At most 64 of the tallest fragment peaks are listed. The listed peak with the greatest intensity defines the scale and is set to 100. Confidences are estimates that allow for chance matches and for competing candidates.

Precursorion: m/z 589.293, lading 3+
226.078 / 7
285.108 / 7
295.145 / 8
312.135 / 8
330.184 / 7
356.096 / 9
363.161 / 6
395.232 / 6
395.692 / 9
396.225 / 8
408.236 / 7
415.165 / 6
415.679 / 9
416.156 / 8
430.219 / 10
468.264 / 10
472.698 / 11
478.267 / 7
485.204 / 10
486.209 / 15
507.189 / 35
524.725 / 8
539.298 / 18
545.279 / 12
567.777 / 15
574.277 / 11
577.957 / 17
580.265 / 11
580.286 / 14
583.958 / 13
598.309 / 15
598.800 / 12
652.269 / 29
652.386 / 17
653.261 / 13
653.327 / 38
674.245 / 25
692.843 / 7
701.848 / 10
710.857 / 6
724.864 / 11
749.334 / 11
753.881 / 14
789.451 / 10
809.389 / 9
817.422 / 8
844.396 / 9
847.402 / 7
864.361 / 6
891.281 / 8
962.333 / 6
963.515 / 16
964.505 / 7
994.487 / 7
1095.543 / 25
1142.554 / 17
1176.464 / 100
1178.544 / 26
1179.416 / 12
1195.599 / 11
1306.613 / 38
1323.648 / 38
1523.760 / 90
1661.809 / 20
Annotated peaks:
- 468.264: y4+
- 539.298: y5+ +A
- 652.386: y6+ +L
- 789.451: y7+ +H
- 395.232: y7++
- 963.515: y9+ +SS
- 1195.599: y11+ +TM
- 598.309: y11++
- 1323.648: y12+ +Q
- 1523.760: y14+ +SI
- 1306.613: y12-NH3+
- 653.327: y12-H2O++
- 753.881: y14-NH3++
- 817.422: y15-H2O++
- 312.135: b3-H2O+
Ranked matches:
* NQSIQTMSSHLAGVHR (prob. 0.99)
PTMs: none
Theoretical neutral mass: 1764.8689 Da
Explained intensity: 34%
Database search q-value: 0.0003
Taxon: Mus musculus
Order not shown by the fragments: N1-Q2, S3-I4, T6-M7, G13-R16

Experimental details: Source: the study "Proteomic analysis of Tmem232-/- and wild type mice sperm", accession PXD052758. Sampled organism(s): Mus musculus. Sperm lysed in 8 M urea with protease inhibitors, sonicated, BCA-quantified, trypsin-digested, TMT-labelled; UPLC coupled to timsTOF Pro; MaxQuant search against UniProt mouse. Proteolysis: trypsin. Spectra were acquired on timsTOF Pro. Fragments with a clear isotope pattern were recalculated as singly charged ions.